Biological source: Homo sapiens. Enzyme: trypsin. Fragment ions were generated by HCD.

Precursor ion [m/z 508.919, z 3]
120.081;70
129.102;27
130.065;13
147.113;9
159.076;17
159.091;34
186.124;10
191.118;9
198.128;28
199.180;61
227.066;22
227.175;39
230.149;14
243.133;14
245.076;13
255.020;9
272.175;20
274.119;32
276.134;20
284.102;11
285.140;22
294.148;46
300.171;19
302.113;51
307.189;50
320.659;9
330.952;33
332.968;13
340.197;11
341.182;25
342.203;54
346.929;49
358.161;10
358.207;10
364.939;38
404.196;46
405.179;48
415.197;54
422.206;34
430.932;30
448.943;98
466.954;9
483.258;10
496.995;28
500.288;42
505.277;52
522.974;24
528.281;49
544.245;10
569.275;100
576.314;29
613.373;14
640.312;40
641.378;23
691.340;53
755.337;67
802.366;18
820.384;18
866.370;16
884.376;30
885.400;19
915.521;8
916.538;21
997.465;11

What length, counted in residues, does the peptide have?
12 residues.

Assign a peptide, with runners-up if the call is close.
1. LLDWLEDAFQM(+15.99)K [99%]

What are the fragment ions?
imm F = 120.081; y_1-H2O = 129.102; y_1 = 147.113; imm W = 159.091; a_2 = 199.180; b_2 = 227.175; y_2-CH4SO = 230.149; y_4^2 = 285.140; y_2 = 294.148; y_5^2 = 320.659; b_3 = 342.203; int LED = 358.161; y_3-CH4SO = 358.207; y_3-H2O = 404.196; y_3-NH3 = 405.179; int LDW = 415.197; y_3 = 422.206; a_4 = 500.288; y_4-CH4SO = 505.277; b_4 = 528.281; y_4 = 569.275; y_5-CH4SO = 576.314; y_5 = 640.312; y_6-CH4SO = 691.340; y_6 = 755.337; y_7-CH4SO = 820.384; y_7-H2O = 866.370; y_7 = 884.376; y_8 = 997.465

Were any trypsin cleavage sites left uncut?
None present.

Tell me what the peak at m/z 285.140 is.
Peak m/z 285.140 -> y_4^2: the last 4 residues (FQMK), charge 2+.

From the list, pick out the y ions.
y1, y2, y3, y4, y5, y6, y7 and y8.